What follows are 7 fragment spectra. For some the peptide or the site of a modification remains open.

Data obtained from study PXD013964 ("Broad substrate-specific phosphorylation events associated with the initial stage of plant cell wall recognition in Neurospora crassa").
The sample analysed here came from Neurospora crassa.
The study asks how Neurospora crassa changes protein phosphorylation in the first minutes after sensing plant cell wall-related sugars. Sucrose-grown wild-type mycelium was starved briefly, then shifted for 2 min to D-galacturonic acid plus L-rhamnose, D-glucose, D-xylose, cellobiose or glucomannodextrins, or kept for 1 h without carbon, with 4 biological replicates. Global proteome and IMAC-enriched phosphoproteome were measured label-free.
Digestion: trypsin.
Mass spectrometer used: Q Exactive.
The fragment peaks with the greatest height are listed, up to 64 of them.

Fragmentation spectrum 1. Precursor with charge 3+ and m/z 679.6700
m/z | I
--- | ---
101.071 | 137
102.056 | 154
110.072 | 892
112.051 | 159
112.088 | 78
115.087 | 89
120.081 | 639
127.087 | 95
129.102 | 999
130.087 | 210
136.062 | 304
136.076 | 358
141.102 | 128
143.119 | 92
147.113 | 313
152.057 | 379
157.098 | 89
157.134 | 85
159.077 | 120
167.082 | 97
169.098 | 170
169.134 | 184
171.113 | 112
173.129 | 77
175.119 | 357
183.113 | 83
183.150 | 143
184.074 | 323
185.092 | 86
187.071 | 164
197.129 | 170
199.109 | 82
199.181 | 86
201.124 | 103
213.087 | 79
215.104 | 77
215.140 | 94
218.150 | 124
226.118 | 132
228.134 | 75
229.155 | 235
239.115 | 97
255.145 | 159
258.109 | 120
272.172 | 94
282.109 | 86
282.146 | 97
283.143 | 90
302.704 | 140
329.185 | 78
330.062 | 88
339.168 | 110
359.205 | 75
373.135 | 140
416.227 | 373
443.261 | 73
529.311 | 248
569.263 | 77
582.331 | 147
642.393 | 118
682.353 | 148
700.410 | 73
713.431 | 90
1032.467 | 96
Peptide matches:
  VNS(ph)ATNIVDAADAAILGSPR as its M+2 isotope (weak, 60%)
  VNSAT(ph)NIVDAADAAILGSPR as its M+2 isotope (weak, 40%)
Too few site-determining ions to place the modification firmly.
Explained peaks, taking the likeliest candidate:
m/z 112.088: immonium R-NH3
m/z 175.119: y1
m/z 255.145: y2-NH3
m/z 272.172: y2
m/z 283.143: b3-H3PO4
m/z 359.205: y3
m/z 416.227: y4
m/z 529.311: y5
m/z 569.263: b6-H3PO4
m/z 642.393: y6
m/z 682.353: b7-H3PO4
m/z 713.431: y7

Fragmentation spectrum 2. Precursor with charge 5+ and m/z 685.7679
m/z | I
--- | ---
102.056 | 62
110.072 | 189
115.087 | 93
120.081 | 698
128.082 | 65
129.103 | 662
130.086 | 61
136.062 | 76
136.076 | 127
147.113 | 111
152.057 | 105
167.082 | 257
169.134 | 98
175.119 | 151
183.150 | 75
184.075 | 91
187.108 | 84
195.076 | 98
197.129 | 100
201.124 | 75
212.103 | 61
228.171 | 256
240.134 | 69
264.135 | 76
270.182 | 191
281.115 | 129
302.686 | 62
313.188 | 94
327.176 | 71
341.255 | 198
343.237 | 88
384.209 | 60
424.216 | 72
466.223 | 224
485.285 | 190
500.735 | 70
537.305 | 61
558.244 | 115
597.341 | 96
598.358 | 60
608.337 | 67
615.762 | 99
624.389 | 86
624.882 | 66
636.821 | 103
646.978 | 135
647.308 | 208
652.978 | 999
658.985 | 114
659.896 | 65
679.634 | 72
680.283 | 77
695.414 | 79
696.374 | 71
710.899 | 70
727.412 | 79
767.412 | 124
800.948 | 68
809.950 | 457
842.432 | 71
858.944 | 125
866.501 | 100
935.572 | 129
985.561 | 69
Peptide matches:
  AAPVFPPSAALAPS(ph)PPQQNLAAPSKPLKPANPAK as its M+1 isotope (moderate, 75%)
  AAPVFPPSAALAPS(ph)PPQQN(deam)LAAPSKPLKPANPAK (very weak, 5%)
The extra dalton could be deamidation or an isotope peak.
Explained peaks, taking the likeliest candidate:
m/z 115.087: a2
m/z 120.081: immonium F
m/z 129.103: y1-H2O
m/z 130.086: y1-NH3
m/z 147.113: y1
m/z 201.124: y2-NH3
m/z 240.134: b3
m/z 597.341: y6
m/z 624.389: y12 2+
m/z 659.896: y13 2+
m/z 695.414: y14 2+
m/z 767.412: b8
m/z 935.572: y9
m/z 985.561: y19 2+

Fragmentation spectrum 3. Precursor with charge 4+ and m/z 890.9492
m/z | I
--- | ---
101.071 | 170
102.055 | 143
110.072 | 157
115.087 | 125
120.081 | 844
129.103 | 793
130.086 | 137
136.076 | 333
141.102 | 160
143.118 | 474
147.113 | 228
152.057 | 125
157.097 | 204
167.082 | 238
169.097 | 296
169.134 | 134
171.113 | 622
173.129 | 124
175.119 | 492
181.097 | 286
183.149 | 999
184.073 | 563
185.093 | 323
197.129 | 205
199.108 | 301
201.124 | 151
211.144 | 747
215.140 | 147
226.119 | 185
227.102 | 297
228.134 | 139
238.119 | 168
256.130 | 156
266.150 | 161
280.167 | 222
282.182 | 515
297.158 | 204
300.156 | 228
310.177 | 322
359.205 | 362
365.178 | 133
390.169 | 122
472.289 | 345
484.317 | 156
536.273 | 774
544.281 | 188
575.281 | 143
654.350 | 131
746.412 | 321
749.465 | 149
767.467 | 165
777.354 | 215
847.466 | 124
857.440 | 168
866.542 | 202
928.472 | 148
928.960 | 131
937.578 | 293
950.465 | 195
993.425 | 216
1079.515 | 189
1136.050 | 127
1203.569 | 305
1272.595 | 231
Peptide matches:
  KIELPVSVAPSPTVSTPSASIKS(ph)PISEAMTDSPR as its M+1 isotope (moderate, 65%)
  KIELPVSVAPS(ph)PTVSTPSASIKSPISEAMTDSPR as its M+1 isotope (very weak, 10%)
  KIELPVSVAPSPTVSTPS(ph)ASIKSPISEAMTDSPR as its M+1 isotope (very weak, 5%)
Too few site-determining ions to place the modification firmly.
Explained peaks, taking the likeliest candidate:
m/z 102.055: immonium E
m/z 175.119: y1
m/z 238.119: int APS-H2O
m/z 256.130: int APS
m/z 282.182: b5-H2O 2+
m/z 359.205: y3
m/z 484.317: b4
m/z 575.281: y5
m/z 749.465: b7-H2O
m/z 767.467: b7
m/z 777.354: y7
m/z 866.542: b8
m/z 928.472: b27 3+
m/z 937.578: b9
m/z 993.425: y9
m/z 1203.569: y11
m/z 1272.595: y12-H3PO4

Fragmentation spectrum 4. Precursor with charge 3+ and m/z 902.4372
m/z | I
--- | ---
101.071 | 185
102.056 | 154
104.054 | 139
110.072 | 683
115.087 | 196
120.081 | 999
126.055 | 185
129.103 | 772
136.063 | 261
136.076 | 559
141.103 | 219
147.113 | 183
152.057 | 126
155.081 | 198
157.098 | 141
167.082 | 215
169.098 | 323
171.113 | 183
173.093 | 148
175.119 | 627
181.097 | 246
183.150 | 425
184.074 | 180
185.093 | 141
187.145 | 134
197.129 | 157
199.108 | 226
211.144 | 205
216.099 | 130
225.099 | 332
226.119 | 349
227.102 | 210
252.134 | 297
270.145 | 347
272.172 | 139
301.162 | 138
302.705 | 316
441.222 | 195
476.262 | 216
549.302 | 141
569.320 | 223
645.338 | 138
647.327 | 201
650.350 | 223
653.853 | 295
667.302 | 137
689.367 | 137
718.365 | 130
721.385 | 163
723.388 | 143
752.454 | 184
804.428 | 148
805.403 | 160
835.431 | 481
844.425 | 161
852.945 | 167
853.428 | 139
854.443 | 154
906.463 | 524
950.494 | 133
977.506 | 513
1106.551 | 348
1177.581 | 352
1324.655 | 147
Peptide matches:
  SGRAS(ph)KPSTPATGTFAEAANATTTTAR as its M+2 isotope (weak, 40%)
  S(ph)GRASKPSTPATGTFAEAANATTTTAR as its M+2 isotope (very weak, 30%)
  SGRASKPST(ph)PATGTFAEAANATTTTAR as its M+2 isotope (very weak, 10%)
  SGRASKPS(ph)TPATGTFAEAANATTTTAR as its M+2 isotope (very weak, 5%)
Too few site-determining ions to place the modification firmly.
Explained peaks, taking the likeliest candidate:
m/z 102.056: immonium E
m/z 120.081: immonium F
m/z 175.119: y1
m/z 252.134: int TPA-H2O
m/z 270.145: int TPA
m/z 301.162: b3
m/z 441.222: b5-H3PO4
m/z 476.262: b10-H3PO4 2+
m/z 549.302: y5
m/z 569.320: b6-H3PO4
m/z 650.350: y6
m/z 667.302: b6
m/z 721.385: y7
m/z 835.431: y8
m/z 854.443: b9-H3PO4
m/z 906.463: y9
m/z 977.506: y10
m/z 1106.551: y11
m/z 1177.581: y12
m/z 1324.655: y13

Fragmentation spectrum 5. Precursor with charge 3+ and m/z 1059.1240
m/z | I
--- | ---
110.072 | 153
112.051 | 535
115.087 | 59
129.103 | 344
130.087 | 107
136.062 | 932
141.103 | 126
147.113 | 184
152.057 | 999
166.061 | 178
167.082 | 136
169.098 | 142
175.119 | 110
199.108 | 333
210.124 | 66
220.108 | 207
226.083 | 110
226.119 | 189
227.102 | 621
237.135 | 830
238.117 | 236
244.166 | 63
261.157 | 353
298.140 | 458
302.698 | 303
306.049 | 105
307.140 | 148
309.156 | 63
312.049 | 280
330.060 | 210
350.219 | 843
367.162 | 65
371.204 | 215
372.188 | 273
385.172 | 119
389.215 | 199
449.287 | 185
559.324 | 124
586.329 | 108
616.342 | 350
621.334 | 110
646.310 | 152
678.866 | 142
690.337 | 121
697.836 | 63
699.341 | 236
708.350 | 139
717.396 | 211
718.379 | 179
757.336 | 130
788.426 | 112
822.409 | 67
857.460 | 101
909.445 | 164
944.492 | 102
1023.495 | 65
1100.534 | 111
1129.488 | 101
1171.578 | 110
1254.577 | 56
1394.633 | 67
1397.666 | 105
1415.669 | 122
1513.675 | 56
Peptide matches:
  VHLVGDSNSNSGSAS(ph)PAPEASSSS(ph)ATGGIQNK as its M+2 isotope (weak, 50%)
  VHLVGDSNSNSGSAS(ph)PAPEASSS(ph)SATGGIQNK as its M+2 isotope (very weak, 20%)
  VHLVGDSNSNSGSAS(ph)PAPEASS(ph)SSATGGIQNK as its M+2 isotope (very weak, 15%)
Too few site-determining ions to place the modification firmly.
Explained peaks, taking the likeliest candidate:
m/z 110.072: immonium H
m/z 129.103: y1-H2O
m/z 130.087: y1-NH3
m/z 147.113: y1
m/z 237.135: b2
m/z 261.157: y2
m/z 298.140: int APE
m/z 350.219: b3
m/z 371.204: y3-H2O
m/z 372.188: y3-NH3
m/z 385.172: int PEAS
m/z 389.215: y3
m/z 449.287: b4
m/z 559.324: y5
m/z 616.342: y6
m/z 621.334: b6
m/z 708.350: y15-H3PO4 2+
m/z 717.396: y7
m/z 757.336: y15 2+
m/z 788.426: y8
m/z 822.409: b8
m/z 857.460: y9-H3PO4
m/z 909.445: b9
m/z 944.492: y10-H3PO4
m/z 1023.495: b10
m/z 1129.488: y11
m/z 1254.577: b13
m/z 1394.633: b15-H3PO4
m/z 1415.669: y15-H3PO4
m/z 1513.675: y15

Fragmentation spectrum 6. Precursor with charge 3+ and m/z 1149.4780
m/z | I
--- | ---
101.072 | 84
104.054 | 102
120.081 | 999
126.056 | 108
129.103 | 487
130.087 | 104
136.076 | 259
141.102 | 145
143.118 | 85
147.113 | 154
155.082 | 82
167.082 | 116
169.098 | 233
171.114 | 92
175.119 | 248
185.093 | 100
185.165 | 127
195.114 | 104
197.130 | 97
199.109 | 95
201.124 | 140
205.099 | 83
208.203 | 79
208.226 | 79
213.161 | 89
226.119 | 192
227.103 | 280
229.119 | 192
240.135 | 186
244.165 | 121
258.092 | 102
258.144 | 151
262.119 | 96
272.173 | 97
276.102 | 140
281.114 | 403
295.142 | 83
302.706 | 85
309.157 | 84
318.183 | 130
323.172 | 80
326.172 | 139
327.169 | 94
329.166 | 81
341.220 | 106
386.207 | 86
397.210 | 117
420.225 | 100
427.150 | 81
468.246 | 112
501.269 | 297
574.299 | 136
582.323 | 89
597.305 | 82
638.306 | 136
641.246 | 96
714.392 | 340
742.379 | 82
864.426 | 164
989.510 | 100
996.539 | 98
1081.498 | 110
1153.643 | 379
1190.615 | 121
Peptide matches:
  MGSVNSQTNASITDKDDAGAMGMMS(ph)PESFEQK as its M+2 isotope (weak, 55%)
Explained peaks:
m/z 101.072: immonium Q
m/z 104.054: immonium M
m/z 120.081: immonium F
m/z 129.103: y1-H2O
m/z 130.087: y1-NH3
m/z 147.113: y1
m/z 258.092: b3-H2O
m/z 258.144: y2-NH3
m/z 276.102: b3
m/z 386.207: y3-H2O
m/z 638.306: y5
m/z 864.426: y7

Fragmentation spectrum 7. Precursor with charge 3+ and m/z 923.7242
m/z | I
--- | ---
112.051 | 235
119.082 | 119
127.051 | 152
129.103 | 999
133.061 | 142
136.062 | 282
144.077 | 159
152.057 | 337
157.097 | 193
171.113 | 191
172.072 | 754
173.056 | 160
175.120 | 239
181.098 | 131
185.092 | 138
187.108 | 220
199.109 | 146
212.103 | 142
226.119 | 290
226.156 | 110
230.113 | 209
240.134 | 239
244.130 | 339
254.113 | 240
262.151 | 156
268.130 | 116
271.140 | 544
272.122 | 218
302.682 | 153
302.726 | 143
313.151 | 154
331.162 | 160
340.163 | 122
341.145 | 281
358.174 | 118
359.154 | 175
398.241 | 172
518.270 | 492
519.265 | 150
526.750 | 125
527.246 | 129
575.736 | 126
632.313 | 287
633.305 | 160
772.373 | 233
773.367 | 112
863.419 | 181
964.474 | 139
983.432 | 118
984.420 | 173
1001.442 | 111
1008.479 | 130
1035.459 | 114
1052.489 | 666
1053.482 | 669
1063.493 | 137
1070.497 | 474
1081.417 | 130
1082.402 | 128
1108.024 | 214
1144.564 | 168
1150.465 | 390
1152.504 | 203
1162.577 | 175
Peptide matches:
  NGVSPTTGANYTEKVPS(ph)NGT(ph)NGAQSR as its M+2 isotope (weak, 60%)
  NGVSPT(ph)TGAN(deam)YTEKVPS(ph)NGTNGAQSR as its M+1 isotope (very weak, 10%)
Explained peaks, taking the likeliest candidate:
m/z 144.077: a2
m/z 172.072: b2
m/z 175.120: y1
m/z 212.103: int TGA-H2O
m/z 226.119: int GVS-H2O
m/z 230.113: int TGA
m/z 244.130: int GVS
m/z 254.113: b3-NH3
m/z 262.151: y2
m/z 271.140: b3
m/z 331.162: int TTGA
m/z 340.163: b4-H2O
m/z 341.145: b4-NH3
m/z 358.174: b4
m/z 518.270: y5
m/z 575.736: y11-H3PO4 2+
m/z 632.313: y6
m/z 772.373: y8-H3PO4
m/z 1150.465: y11-H3PO4